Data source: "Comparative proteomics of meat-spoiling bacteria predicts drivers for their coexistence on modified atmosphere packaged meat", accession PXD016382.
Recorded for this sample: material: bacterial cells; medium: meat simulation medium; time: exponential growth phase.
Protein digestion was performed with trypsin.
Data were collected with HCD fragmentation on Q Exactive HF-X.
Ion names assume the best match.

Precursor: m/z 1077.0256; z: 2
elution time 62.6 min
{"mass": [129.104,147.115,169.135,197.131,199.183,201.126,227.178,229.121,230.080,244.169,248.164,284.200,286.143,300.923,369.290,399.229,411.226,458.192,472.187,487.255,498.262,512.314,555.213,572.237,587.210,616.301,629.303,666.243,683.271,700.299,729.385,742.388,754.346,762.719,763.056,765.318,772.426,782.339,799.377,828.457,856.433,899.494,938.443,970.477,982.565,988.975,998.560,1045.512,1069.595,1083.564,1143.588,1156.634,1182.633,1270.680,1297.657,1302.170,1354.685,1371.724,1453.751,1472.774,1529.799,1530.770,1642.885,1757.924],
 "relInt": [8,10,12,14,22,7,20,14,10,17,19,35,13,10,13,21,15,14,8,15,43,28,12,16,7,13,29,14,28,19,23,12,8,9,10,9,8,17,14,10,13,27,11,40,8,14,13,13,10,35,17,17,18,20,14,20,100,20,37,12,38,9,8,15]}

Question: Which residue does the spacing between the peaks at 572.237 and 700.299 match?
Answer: Spacing 128.062 -> glutamine (Q), residue mass 128.059.

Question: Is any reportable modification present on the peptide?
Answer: No, none.

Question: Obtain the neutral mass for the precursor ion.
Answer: Using (m/z − 1.00728) × 2, the mass is 2152.037 Da.

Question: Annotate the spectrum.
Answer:
mz,ion
147.115,y1+ +K
248.164,y2+ +T
411.226,y3+ +Y
498.262,y4+ +S
629.303,y5+ +M
742.388,y6+ +L
856.433,y7+ +N
970.477,y8+ +N
1083.564,y9+ +I
1182.633,y10+ +V
1297.657,y11+ +D
1354.685,y12+ +G
1453.751,y13+ +V
229.121,b2+ +LD
458.192,b4+ +ND
572.237,b5+ +N
700.299,b6+ +Q
129.104,y1-H2O+
555.213,b5-NH3+
683.271,b6-NH3+
782.339,b7-NH3+
201.126,a2+
230.080,internal DN
472.187,internal NDNQ

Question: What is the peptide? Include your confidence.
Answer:
#1 LDNDNQVGDVINNLMSYTK, probability 99%
Probably mixed in: IIGIDLGTTNSAVAVLEGGEPK (2+), giving b2+ 227.178, y2+ 244.169, b3+ 284.200, y5+ 487.255, b5+ 512.314, y6+ 616.301, y7+ 729.385, y8+ 828.457, y9+ 899.494, b10+ 998.560, y11+ 1069.595, b12+ 1156.634, y13+ 1270.680, y14+ 1371.724, y15+ 1472.774, y16+ 1529.799, y17+ 1642.885, y18+ 1757.924